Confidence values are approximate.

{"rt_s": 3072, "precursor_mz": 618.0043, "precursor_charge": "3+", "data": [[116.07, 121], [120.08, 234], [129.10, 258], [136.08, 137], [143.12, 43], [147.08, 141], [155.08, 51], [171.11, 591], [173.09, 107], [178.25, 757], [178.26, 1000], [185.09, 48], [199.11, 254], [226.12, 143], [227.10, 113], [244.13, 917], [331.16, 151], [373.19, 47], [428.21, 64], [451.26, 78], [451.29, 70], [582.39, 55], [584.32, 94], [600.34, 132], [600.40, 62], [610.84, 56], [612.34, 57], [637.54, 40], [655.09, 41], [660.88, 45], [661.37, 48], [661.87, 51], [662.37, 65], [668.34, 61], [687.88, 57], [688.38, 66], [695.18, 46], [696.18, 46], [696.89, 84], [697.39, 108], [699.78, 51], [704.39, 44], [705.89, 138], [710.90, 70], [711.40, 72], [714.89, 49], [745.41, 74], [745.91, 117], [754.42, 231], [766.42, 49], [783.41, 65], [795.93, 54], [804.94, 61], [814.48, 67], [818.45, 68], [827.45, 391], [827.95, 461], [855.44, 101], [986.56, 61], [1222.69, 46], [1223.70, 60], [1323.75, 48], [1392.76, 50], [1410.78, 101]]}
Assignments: 147.08 is y1, 244.13 is y2, 331.16 is y3, 668.34 is y6, 714.89 is y13^2, 827.45 is y15^2, 199.11 is b2, 661.37 is b12^2, 710.90 is b13^2, 804.94 is b15^2, 226.12 is y2-H2O, 227.10 is y2-NH3, 1410.78 is y13-H2O, 705.89 is y13-H2O^2, 818.45 is y15-H2O^2, 584.32 is b11-NH3^2, 795.93 is b15-H2O^2, 171.11 is a2, 373.19 is PQF internal, 120.08 is imm F, 661.87 is b12^2 M+1, 662.37 is b12^2 M+2, 711.40 is b13^2 M+1, 827.95 is y15^2 M+1
Putative peptide: TPPQFSSVKVIHVTSPQ
Match probability: 0.99
Competing matches: none found
PTMs: none | Elemental formula: C84H134N22O25 | Monoisotopic mass: 1850.9890 Da | Share of listed intensity explained: 48% | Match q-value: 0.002 | Taxon: Homo sapiens | Observed mass: 1850.991 Da | Residues whose order the peaks leave open: T1-P2, P3-Q4, F5-I11

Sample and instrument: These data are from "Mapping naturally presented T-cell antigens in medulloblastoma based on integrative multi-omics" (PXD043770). organism=Homo sapiens. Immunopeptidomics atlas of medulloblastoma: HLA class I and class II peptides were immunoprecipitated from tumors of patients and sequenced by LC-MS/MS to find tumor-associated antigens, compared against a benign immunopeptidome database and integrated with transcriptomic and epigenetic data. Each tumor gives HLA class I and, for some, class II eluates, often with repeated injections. Recorded for this sample: material: brain tumor tissue; clinical group: medulloblastoma; extract: HLA class II immunoprecipitation (Tü39 and L243). The analysis was done without digesting the sample with a protease. Acquisition details: instrument Orbitrap Fusion Lumos, fragmentation HCD.